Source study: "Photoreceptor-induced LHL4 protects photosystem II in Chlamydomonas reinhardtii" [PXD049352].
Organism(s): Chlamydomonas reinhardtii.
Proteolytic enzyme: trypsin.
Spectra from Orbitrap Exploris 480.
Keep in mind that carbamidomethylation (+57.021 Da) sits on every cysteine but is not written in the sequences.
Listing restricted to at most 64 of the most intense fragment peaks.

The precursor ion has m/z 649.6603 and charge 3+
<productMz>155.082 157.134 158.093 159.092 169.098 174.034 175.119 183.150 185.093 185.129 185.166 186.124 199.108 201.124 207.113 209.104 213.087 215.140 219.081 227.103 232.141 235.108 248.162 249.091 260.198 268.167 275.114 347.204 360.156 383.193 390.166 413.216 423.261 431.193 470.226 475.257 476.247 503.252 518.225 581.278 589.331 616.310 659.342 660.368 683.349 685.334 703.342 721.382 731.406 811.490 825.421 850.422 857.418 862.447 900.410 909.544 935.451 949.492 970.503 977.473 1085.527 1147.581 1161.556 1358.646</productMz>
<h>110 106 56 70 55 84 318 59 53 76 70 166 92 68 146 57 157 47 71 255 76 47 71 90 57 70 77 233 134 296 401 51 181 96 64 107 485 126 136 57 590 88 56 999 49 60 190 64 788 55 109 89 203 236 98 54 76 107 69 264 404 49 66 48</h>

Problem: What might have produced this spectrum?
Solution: GKPDFASPGLDMAAIEATR, probability 99%

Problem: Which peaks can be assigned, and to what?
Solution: 155.08 is PG internal | 157.13 is AI-CO internal | 158.09 is y_1-NH3+ | 169.10 is b_2-NH3+ | 175.12 is y_1+ | 185.09 is SP internal | 185.13 is AI internal | 186.12 is b_2+ | 213.09 is PD internal | 268.17 is PGL internal | 347.20 is y_3+ | 360.16 is PDF internal | 383.19 is PGLD internal | 431.19 is PDFA internal | 476.25 is y_4+ | 518.23 is PDFAS internal | 589.33 is y_5+ | 616.31 is b_6+ | 660.37 is y_6+ | 685.33 is b_7-H2O+ | 703.34 is b_7+ | 731.41 is y_7+ | 857.42 is b_9+ | 862.45 is y_8+ | 970.50 is b_10+ | 977.47 is y_9+ | 1085.53 is b_11+ | 1147.58 is y_11+ | 1358.65 is b_14+

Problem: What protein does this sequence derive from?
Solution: Lhc-like protein Lhl4 (Lhl4, Q5W9T0), residues 157 to 175.